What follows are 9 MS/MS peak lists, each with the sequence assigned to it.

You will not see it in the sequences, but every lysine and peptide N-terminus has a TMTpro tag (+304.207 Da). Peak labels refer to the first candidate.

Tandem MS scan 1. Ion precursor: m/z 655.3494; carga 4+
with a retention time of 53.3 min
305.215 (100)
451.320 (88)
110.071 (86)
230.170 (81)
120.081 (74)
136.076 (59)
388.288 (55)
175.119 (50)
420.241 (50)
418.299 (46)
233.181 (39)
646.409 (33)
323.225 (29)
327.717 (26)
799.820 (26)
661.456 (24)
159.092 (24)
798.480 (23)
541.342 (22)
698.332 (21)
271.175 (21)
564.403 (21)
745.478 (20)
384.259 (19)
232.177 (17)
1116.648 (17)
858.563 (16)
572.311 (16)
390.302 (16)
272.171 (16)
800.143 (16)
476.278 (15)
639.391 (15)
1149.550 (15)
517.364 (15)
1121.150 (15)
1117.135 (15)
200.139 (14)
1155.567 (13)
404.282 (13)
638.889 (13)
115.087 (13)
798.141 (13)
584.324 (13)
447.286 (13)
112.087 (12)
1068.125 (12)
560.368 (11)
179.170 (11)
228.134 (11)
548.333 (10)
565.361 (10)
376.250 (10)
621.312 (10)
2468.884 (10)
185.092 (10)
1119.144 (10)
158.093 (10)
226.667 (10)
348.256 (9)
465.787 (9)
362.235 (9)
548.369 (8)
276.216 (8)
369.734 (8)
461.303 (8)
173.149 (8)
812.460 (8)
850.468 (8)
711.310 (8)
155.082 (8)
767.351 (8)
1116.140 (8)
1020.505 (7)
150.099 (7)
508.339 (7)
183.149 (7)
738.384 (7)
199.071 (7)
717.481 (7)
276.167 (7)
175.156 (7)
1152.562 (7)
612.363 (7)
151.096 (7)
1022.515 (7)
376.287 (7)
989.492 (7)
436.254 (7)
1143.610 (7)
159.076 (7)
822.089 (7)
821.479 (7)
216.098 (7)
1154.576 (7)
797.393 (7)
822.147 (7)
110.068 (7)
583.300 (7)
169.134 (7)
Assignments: 451.320: y1+ +K, 564.403: y2+ +I, 418.299: b1+ +L, 517.364: b2+ +V, 646.409: b3+ +E, 745.478: b4+ +V, 390.302: a1+, 717.481: a4+, 305.215: tag ion
Peptide call: LVEVANLACSM[Oxidation]STNEDGIK [90%]
Error: +3.7 ppm
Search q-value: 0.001

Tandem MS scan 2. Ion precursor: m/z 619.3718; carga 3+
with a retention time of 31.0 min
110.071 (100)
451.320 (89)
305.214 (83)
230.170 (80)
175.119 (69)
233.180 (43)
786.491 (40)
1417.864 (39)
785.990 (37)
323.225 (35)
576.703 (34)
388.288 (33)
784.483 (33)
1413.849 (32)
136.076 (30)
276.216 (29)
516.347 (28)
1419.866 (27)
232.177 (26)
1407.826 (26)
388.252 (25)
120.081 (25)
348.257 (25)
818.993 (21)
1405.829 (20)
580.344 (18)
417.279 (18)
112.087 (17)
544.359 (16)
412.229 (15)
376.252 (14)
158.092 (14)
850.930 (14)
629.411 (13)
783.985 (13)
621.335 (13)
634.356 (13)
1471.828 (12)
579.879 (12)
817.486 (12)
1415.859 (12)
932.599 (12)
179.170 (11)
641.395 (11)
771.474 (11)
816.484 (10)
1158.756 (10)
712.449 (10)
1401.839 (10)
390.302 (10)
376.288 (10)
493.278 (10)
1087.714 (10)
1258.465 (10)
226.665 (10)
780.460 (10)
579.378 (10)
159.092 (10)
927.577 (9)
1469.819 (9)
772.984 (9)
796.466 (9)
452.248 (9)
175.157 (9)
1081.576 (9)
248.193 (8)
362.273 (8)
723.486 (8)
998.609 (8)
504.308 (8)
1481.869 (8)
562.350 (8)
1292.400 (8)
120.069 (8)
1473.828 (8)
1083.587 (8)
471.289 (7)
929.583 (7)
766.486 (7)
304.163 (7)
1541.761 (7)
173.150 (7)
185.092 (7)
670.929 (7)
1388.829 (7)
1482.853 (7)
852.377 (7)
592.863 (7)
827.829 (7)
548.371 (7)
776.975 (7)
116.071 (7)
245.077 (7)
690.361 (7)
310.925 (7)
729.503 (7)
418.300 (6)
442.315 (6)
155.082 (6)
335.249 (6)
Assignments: 451.320: y1+ +K, 442.315: y2++ +K, 1087.714: y4+ +GF, 544.359: y4++, 1158.756: y5+ +A, 579.879: y5++, 629.411: y6++ +V, 452.248: b1+ +M[Oxidation], 634.356: b3-CH4SO+, 120.081: imm F, 305.214: tag ion
Peptide call: M[Oxidation]M[Oxidation]VAGFKK [90%]
Error: +2.9 ppm
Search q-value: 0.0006

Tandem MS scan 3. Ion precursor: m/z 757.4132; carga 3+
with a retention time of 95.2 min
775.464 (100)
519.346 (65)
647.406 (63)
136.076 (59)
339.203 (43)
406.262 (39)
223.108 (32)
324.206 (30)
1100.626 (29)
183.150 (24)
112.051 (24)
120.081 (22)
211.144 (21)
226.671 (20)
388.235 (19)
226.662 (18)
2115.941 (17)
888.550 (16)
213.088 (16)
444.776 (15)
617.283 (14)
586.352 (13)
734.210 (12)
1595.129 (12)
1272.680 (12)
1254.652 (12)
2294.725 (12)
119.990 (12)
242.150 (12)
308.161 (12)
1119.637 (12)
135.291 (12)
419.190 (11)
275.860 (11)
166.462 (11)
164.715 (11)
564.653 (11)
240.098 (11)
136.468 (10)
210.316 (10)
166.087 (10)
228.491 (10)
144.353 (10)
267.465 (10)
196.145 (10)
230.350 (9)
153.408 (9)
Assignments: 166.087: y1+ +F, 406.262: b1+ +T, 519.346: b2+ +I, 647.406: b3+ +Q, 775.464: b4+ +Q, 888.550: b5+ +L, 1100.626: b7-H2O+, 183.150: int(PL-CO), 211.144: int(PL), 242.150: int(IQ), 339.203: int(PLQ), 120.081: imm F, 136.076: imm Y
Peptide call: TIQQLETVLGEPLQSYF [90%]
Error: +0.5 ppm
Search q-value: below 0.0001

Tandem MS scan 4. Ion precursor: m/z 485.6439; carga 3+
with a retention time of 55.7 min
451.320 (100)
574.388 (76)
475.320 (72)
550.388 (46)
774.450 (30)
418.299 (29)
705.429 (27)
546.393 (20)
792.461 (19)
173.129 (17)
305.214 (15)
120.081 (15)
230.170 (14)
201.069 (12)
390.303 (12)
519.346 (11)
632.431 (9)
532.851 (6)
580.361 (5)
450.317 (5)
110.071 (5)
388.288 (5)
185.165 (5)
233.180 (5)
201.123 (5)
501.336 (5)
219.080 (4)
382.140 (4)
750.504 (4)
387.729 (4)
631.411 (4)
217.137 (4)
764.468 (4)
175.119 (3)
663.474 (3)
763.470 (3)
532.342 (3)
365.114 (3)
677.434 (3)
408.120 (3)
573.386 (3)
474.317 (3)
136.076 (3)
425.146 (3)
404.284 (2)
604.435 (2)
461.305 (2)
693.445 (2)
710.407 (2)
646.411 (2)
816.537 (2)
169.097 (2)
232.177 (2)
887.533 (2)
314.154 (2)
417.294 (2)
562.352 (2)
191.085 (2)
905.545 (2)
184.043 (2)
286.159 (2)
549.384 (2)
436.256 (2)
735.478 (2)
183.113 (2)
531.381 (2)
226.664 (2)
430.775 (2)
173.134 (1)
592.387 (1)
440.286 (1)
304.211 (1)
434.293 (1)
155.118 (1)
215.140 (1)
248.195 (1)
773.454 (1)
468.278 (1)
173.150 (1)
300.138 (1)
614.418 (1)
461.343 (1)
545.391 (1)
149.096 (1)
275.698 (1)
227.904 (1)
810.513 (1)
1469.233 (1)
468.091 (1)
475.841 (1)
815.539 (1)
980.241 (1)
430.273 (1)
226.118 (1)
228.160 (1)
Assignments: 451.320: y1+ +K, 550.388: y2+ +V, 275.698: y2++, 663.474: y3+ +L, 750.504: y4+ +S, 418.299: b1+ +I, 475.320: b2+ +G, 574.388: b3+ +V, 705.429: b4+ +M, 792.461: b5+ +S, 905.545: b6+ +L, 434.293: y1-NH3+, 774.450: b5-H2O+, 887.533: b6-H2O+, 390.303: a1+, 546.393: a3+, 677.434: a4+, 764.468: a5+, 173.129: int(SL-CO), 183.113: int(SL-H2O), 191.085: int(MS-CO), 201.069: int(MS-H2O), 201.123: int(SL), 219.080: int(MS), 305.214: tag ion
Peptide call: IGVMSLVK [99%]
Error: -6.1 ppm
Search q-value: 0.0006

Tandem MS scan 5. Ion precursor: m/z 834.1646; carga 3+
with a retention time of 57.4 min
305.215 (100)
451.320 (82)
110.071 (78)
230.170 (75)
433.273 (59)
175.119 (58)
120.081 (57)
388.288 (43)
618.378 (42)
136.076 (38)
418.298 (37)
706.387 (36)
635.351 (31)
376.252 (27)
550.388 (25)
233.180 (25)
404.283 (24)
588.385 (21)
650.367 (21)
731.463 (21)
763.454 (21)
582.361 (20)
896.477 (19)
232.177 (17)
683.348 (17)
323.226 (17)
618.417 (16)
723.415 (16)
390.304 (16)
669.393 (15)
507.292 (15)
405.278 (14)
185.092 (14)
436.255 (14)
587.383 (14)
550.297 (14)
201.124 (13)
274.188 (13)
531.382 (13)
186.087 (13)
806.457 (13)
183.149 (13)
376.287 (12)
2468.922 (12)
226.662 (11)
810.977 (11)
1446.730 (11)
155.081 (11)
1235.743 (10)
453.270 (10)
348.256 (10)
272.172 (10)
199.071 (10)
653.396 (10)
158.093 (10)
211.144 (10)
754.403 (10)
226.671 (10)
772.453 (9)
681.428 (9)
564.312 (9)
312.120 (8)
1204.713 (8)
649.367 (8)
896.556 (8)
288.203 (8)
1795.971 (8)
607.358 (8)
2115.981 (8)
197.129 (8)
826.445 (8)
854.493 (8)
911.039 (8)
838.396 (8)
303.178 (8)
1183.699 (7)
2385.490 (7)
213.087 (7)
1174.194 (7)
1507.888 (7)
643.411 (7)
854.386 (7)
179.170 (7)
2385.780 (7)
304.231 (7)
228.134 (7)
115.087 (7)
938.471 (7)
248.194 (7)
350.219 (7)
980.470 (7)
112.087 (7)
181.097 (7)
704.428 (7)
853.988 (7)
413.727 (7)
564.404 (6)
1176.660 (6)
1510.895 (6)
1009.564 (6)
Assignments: 451.320: y1+ +K, 550.388: y2+ +V, 681.428: y3+ +M, 418.298: b1+ +L, 531.382: b2+ +L, 618.417: b3+ +S, 853.988: b13++, 1183.699: b8-NH3+, 390.304: a1+, 112.087: imm R-NH3, 305.215: tag ion, 854.493: b13++ M+1
Peptide call: LLSPLRDTPPPQSLMVK [90%]
Error: -1.0 ppm
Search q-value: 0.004

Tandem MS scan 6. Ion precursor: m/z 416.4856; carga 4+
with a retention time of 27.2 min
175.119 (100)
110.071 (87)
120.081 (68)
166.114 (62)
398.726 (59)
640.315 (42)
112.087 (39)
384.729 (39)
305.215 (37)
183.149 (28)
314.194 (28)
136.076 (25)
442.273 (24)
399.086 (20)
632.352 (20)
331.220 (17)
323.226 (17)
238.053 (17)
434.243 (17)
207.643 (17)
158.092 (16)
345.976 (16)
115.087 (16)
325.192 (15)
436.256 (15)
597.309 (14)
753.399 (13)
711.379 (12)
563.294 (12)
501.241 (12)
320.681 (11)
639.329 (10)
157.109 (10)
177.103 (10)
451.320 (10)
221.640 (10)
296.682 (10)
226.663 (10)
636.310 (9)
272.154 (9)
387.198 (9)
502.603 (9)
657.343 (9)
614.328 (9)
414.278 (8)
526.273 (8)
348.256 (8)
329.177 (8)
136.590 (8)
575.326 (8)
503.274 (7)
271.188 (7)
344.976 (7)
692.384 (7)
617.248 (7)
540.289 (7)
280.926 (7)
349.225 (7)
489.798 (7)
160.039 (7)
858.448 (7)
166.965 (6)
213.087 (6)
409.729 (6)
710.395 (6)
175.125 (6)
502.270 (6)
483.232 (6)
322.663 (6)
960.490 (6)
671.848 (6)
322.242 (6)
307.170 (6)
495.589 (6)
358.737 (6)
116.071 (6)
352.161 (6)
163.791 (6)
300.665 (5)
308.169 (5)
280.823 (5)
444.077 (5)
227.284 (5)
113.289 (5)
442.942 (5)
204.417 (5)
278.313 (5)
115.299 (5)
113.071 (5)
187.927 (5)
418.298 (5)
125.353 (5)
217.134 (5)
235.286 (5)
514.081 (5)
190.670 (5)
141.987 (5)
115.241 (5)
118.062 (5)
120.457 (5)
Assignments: 175.119: y1+ +R, 331.220: y2+ +R, 166.114: y2++, 272.154: y4++ +PD, 300.665: y5++ +G, 657.343: y6+ +G, 329.177: y6++, 434.243: y8++ +PL, 436.256: b1+ +M, 296.682: b2++ +R, 325.192: b3++ +G, 398.726: b4++ +F, 157.109: y1-H2O+, 158.092: y1-NH3+, 314.194: y2-NH3+, 526.273: y4-NH3+, 639.329: y6-H2O+, 640.315: y6-NH3+, 753.399: y7-NH3+, 575.326: b2-NH3+, 632.352: b3-NH3+, 112.087: imm R-NH3, 120.081: imm F, 305.215: tag ion
Peptide call: MRGFPLGGPDRR [99%]
Error: +1.5 ppm
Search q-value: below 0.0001

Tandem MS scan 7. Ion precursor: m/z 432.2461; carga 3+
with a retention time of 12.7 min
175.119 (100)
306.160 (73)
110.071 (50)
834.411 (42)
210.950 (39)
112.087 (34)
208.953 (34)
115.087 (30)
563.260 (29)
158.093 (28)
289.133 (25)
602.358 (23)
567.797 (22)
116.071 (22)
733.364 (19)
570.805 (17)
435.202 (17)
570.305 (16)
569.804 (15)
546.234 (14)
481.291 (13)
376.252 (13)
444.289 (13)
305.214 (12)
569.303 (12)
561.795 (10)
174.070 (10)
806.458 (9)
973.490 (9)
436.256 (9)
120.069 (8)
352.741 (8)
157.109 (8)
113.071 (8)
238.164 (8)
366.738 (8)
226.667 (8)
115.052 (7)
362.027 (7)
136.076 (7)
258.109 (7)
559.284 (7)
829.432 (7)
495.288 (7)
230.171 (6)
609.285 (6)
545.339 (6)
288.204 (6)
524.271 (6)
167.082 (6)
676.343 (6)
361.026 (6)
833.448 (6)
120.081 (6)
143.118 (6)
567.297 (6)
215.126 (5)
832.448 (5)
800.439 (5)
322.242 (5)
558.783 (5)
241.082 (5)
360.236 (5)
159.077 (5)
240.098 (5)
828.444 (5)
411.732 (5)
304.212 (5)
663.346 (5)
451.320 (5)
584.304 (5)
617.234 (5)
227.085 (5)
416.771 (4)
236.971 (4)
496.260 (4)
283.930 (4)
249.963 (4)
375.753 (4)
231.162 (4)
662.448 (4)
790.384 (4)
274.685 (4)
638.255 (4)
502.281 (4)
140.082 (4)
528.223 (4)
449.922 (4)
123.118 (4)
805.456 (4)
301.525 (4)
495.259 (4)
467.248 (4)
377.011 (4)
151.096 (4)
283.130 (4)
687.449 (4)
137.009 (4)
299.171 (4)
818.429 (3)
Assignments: 175.119: y1+ +R, 306.160: y2+ +M, 435.202: y3+ +E, 563.260: y4+ +Q, 676.343: y5+ +I, 733.364: y6+ +G, 834.411: y7+ +T, 231.162: b1++ +R, 366.738: b4++ +TGI, 495.288: b6++ +QE, 157.109: y1-H2O+, 158.093: y1-NH3+, 289.133: y2-NH3+, 546.234: y4-NH3+, 545.339: b2-NH3+, 602.358: b3-NH3+, 299.171: int(GIQ), 112.087: imm R-NH3, 305.214: tag ion
Peptide call: RTGIQEMR [99%]
Error: +1.3 ppm
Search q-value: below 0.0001

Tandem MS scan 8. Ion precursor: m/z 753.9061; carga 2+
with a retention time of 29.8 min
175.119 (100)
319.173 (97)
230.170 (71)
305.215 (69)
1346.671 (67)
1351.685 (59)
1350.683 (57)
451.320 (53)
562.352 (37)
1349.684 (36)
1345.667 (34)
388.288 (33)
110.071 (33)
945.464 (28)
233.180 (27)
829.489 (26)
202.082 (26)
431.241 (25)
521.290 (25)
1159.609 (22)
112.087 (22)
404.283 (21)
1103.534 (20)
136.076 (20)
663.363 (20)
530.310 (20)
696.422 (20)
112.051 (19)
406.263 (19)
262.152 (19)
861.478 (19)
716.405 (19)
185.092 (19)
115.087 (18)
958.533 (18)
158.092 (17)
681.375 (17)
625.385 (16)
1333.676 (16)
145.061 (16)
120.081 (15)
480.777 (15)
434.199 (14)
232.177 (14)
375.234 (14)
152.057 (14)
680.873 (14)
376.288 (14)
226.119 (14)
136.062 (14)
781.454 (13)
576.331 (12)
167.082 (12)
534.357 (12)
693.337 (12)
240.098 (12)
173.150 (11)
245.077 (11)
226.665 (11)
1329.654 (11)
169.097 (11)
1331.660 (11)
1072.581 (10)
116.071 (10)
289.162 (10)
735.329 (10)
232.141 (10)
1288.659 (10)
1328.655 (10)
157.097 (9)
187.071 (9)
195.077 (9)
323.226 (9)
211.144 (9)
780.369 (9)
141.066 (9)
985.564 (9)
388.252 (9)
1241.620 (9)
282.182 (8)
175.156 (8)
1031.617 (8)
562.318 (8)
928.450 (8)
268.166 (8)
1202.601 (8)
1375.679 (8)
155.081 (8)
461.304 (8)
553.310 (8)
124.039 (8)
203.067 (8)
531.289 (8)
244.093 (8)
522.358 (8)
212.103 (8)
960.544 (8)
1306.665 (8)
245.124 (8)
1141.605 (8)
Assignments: 175.119: y1+ +R, 232.141: y2+ +G, 319.173: y3+ +S, 434.199: y4+ +D, 735.329: y7+ +ATE, 945.464: y9+ +PL, 1103.534: y11+ +GT, 404.283: b1+ +V, 461.304: b2+ +G, 562.352: b3+ +T, 158.092: y1-NH3+, 376.288: a1+, 534.357: a3+, 282.182: int(PLA), 112.087: imm R-NH3, 305.215: tag ion
Peptide call: VGTPLATEDSGR [99%]
Error: -2.2 ppm
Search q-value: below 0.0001

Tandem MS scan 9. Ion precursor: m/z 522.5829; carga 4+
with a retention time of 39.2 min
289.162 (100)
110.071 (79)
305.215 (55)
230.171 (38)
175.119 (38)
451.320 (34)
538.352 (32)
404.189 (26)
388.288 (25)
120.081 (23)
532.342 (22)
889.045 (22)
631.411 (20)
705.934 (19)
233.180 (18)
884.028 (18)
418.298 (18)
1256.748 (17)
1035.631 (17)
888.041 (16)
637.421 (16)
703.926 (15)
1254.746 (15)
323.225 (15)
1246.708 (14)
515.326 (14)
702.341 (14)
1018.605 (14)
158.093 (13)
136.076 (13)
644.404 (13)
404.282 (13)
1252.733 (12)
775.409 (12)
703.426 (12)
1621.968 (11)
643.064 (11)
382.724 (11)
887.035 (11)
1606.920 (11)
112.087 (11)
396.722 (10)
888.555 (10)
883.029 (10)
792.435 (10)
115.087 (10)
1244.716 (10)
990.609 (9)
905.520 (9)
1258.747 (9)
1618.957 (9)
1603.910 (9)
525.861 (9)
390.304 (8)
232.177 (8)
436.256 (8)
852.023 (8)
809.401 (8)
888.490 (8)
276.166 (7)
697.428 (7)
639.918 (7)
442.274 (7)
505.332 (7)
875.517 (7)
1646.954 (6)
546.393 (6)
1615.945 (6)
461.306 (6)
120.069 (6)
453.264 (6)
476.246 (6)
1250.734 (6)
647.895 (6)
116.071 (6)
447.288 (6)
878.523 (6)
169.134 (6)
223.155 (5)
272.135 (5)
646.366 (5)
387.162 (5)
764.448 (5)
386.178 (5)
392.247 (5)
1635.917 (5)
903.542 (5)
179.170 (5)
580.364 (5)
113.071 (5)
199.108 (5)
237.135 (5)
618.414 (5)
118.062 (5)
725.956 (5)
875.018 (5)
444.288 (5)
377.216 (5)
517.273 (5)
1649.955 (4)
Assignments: 451.320: y1+ +K, 538.352: y2+ +S, 637.421: y3+ +V, 792.435: b4+, 396.722: b4++, 905.520: b5+ +L, 453.264: b5++, 1018.605: b6+ +L, 725.956: b7++ +K, 515.326: b2-NH3+, 646.366: b3-NH3+, 775.409: b4-NH3+, 888.490: b5-NH3+, 990.609: a6+, 112.087: imm R-NH3, 305.215: tag ion
Peptide call: RAMELLKVSK [90%]
Error: -4.5 ppm
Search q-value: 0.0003

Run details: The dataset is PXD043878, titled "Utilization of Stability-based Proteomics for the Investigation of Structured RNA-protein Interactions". The sample material stems from Homo sapiens. Recorded for this sample: strain: LNCaP; material: nuclear lysate. Proteolytic enzyme: trypsin. Acquisition details: instrument Orbitrap Exploris 480, fragmentation HCD.